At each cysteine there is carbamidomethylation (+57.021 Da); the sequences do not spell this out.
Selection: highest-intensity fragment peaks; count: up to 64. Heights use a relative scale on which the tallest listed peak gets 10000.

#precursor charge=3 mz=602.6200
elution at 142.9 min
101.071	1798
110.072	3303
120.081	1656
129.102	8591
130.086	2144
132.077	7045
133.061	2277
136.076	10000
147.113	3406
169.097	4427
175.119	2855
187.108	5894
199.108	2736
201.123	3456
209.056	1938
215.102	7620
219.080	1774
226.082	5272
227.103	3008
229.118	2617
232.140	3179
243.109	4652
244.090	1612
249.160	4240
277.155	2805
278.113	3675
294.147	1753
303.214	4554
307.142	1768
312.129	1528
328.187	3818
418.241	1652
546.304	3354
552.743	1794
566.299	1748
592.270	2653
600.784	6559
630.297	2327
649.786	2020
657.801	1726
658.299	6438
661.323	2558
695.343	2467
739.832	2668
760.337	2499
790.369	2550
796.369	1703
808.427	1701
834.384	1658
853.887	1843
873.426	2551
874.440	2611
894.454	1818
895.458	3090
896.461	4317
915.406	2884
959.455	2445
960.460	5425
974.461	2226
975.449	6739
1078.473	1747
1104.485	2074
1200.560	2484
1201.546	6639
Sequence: VDLYNPEGQQ(+0.98)DQDRK
Estimated probability: 0.80
Precursor neutral mass: 1804.838 Da
Explained peaks: imm Q 101.071, y_1-H2O 129.102, y_1-NH3 130.086, imm Y 136.076, y_1 147.113, a_2 187.108, b_2 215.102, y_2 303.214, b_3 328.187, y_3 418.241, y_4 546.304, y_9++ 552.743, y_10-H2O++ 592.270, y_11-NH3++ 649.786, y_11++ 658.299, y_5 661.323, y_12++ 739.832, y_6 790.369, y_13++ 796.369, y_14++ 853.887, y_8 975.449, y_9 1104.485, y_10 1201.546

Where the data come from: The sample was sourced from Homo sapiens. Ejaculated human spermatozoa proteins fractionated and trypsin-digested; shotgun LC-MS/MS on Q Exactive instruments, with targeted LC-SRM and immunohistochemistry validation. Recorded for this sample: material: ejaculated spermatozoa. Digestion enzyme: trypsin. Which fragmentation method? HCD.